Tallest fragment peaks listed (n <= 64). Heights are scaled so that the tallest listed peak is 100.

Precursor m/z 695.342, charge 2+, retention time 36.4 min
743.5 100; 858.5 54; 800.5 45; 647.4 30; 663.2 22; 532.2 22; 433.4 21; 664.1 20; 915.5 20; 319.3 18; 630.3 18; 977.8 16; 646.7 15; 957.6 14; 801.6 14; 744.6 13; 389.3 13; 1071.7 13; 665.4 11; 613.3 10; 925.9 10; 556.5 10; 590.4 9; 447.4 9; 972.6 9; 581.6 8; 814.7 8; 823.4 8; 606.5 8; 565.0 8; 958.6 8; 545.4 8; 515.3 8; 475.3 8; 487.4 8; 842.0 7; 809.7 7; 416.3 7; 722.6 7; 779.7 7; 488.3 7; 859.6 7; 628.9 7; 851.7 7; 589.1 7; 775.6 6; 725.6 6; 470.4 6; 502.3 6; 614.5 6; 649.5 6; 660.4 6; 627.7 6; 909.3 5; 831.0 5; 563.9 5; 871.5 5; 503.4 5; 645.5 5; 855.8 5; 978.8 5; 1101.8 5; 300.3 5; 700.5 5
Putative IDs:
1. [Carbamidomethyl]-FNNVDPGTVVDR: 0.60
Neutral mass: 1388.669 Da
Peaks accounted for: {"389.3": "y3", "646.7": "y6", "743.5": "y7", "858.5": "y8", "957.6": "y9", "1071.7": "y10", "319.3": "b2", "433.4": "b3", "532.2": "b4", "647.4": "b5", "725.6": "y7-H2O", "416.3": "b3-NH3", "515.3": "b4-NH3", "630.3": "b5-NH3", "859.6": "y8 13C", "958.6": "y9 13C"}

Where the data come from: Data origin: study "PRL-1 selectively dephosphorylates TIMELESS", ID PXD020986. The biological source of the sample is Drosophila melanogaster. Sample conditions: strain: S2; material: cells, immunoprecipitated gel band. The proteins had been digested by trypsin. Which instrument and fragmentation? LTQ Orbitrap Elite and CID. Expect fragment mass errors of up to 0.5 m/z.